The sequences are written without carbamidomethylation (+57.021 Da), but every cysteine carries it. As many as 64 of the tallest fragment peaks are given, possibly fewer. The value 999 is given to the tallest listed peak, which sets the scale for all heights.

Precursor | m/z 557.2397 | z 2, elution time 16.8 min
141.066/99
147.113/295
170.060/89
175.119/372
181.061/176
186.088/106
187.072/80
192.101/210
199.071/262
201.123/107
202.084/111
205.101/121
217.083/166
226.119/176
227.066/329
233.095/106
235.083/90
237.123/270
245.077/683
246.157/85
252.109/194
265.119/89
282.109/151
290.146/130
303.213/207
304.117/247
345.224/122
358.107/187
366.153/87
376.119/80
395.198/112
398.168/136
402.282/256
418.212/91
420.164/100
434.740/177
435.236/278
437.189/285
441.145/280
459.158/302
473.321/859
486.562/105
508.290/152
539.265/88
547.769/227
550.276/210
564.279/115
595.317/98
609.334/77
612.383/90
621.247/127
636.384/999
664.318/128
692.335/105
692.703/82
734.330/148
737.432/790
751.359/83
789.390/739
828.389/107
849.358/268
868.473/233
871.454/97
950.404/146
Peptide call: YTDLDTDDR
P(correct): 90%
Alternatives: none close
Elemental formula: C45H68N12O21
Calculated mass: 1112.4622 Da
Precursor error: +2.4 ppm
Share of listed intensity explained: 11%
Bond coverage: 6 of 8
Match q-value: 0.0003
Protein match: FRAS1-related extracellular matrix protein 2 (FREM2, F1MFH3)
Position in protein: 728-736
Organism: Bos taurus
Interpreted peaks:
175.119	y1
237.123	a2
265.119	b2
290.146	y2
621.247	y5
734.330	y6
849.358	y7
950.404	y8

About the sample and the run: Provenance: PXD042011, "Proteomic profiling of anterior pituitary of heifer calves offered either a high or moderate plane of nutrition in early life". The sample was sourced from Bos taurus. Experimental condition: material: anterior pituitary; time: 21 weeks of age. The enzyme used for digestion was trypsin. Fragment spectra were generated by HCD and measured on Q Exactive HF.